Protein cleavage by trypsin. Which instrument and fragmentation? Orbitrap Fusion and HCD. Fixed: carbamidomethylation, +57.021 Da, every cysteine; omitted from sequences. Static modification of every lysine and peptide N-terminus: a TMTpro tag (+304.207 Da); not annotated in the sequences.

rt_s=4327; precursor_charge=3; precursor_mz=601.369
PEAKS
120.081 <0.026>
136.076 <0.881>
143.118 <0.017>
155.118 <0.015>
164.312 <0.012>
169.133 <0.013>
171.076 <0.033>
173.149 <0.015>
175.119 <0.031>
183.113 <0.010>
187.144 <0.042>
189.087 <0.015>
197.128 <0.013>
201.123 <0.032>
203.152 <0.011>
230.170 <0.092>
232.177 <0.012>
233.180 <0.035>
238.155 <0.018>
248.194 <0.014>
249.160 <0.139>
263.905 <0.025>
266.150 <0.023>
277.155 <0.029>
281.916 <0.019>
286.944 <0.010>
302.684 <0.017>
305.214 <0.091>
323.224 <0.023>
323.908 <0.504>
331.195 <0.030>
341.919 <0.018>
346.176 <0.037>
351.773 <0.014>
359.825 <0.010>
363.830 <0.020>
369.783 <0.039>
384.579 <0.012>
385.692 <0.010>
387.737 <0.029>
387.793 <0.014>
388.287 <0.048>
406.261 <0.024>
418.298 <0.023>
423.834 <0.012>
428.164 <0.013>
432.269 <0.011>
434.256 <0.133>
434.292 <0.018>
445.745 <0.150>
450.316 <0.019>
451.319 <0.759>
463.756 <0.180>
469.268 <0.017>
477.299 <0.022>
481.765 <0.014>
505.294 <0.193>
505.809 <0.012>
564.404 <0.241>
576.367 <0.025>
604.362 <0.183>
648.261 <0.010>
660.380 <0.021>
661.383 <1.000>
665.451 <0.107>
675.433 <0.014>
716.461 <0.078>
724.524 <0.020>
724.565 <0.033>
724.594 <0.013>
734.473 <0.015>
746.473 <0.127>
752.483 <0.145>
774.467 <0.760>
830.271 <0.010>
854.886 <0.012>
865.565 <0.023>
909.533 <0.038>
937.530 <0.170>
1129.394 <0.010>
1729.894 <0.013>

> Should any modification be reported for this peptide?
No reportable modification.

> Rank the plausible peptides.
EAVGIYISTLK, very strong, 99%

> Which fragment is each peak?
[(451.319, "y1 +K"), (564.404, "y2 +L"), (665.451, "y3 +T"), (752.483, "y4 +S"), (865.565, "y5 +I"), (434.256, "b1 +E"), (505.294, "b2 +A"), (604.362, "b3 +V"), (661.383, "b4 +G"), (774.467, "b5 +I"), (937.530, "b6 +Y"), (434.292, "y1-NH3"), (734.473, "y4-H2O"), (505.809, "y6-H2O 2+"), (406.261, "a1"), (477.299, "a2"), (576.367, "a3"), (746.473, "a5"), (909.533, "a6"), (171.076, "int. ST-H2O"), (183.113, "int. IS-H2O"), (189.087, "int. ST"), (201.123, "int. IS"), (249.160, "int. IY-CO"), (277.155, "int. IY"), (136.076, "imm(Y)"), (305.214, "intact tag")]